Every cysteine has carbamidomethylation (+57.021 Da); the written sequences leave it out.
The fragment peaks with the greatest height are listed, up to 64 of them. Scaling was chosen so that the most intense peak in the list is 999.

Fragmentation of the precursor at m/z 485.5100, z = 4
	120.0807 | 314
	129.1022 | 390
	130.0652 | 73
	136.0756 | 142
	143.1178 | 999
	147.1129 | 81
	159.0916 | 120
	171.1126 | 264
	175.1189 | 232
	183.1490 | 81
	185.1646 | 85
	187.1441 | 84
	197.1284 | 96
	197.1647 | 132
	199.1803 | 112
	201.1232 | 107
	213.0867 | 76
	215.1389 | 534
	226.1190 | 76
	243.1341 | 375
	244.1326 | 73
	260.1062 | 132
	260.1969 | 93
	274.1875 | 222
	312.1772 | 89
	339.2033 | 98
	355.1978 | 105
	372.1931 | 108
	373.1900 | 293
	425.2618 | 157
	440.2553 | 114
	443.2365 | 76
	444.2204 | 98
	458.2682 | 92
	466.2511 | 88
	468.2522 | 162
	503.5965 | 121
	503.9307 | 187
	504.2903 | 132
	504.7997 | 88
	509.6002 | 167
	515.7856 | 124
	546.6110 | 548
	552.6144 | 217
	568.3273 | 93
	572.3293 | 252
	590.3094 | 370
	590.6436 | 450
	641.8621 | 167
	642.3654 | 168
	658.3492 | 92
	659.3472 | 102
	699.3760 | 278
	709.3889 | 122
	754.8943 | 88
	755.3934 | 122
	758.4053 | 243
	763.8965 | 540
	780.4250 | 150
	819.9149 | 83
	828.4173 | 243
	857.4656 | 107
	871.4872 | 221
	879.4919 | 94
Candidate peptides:
1) GLLEEDFQKVAHFIHR, probability 99%
Modified residues: none
Molecular formula: C89H135N25O24
Theoretical neutral mass: 1938.0112 Da
Cleavages seen: 13 of 15
Protein match: Serine hydroxymethyltransferase, cytosolic (Shmt1, P50431)
Position in protein: 406-421
Taxon: Mus musculus
Precursor neutral mass: 1938.011 Da
Residues the ladder does not order: G1-L2, Q8-K9
Ion assignments:
	120.0807 | 314 imm F
	129.1022 | 390 ?
	130.0652 | 73 ?
	136.0756 | 142 ?
	143.1178 | 999 a2+
	147.1129 | 81 ?
	159.0916 | 120 ?
	171.1126 | 264 b2+
	175.1189 | 232 y1+
	183.1490 | 81 ?
	185.1646 | 85 ?
	187.1441 | 84 ?
	197.1284 | 96 ?
	197.1647 | 132 ?
	199.1803 | 112 ?
	201.1232 | 107 ?
	213.0867 | 76 ?
	215.1389 | 534 internal-LE-CO
	226.1190 | 76 ?
	243.1341 | 375 internal-LE
	244.1326 | 73 ?
	260.1062 | 132 ?
	260.1969 | 93 ?
	274.1875 | 222 ?
	312.1772 | 89 y2+
	339.2033 | 98 ?
	355.1978 | 105 y5++
	372.1931 | 108 ?
	373.1900 | 293 ?
	425.2618 | 157 y3+
	440.2553 | 114 y7++
	443.2365 | 76 ?
	444.2204 | 98 ?
	458.2682 | 92 ?
	466.2511 | 88 ?
	468.2522 | 162 ?
	503.5965 | 121 ?
	503.9307 | 187 ?
	504.2903 | 132 ?
	504.7997 | 88 ?
	509.6002 | 167 y12+++
	515.7856 | 124 ?
	546.6110 | 548 ?
	552.6144 | 217 y13+++
	568.3273 | 93 y9++
	572.3293 | 252 y4+
	590.3094 | 370 y14+++
	590.6436 | 450 y14+++ 13C
	641.8621 | 167 y10++
	642.3654 | 168 y10++ 13C
	658.3492 | 92 ?
	659.3472 | 102 ?
	699.3760 | 278 y11++
	709.3889 | 122 y5+
	754.8943 | 88 y12-H2O++
	755.3934 | 122 y12-H2O++ 13C
	758.4053 | 243 ?
	763.8965 | 540 y12++
	780.4250 | 150 y6+
	819.9149 | 83 ?
	828.4173 | 243 y13++
	857.4656 | 107 ?
	871.4872 | 221 ?
	879.4919 | 94 y7+

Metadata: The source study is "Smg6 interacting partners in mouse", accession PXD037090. Sample: Mus musculus. Digest: trypsin. Peptides were fragmented with HCD and the spectra were recorded on LTQ Orbitrap Elite.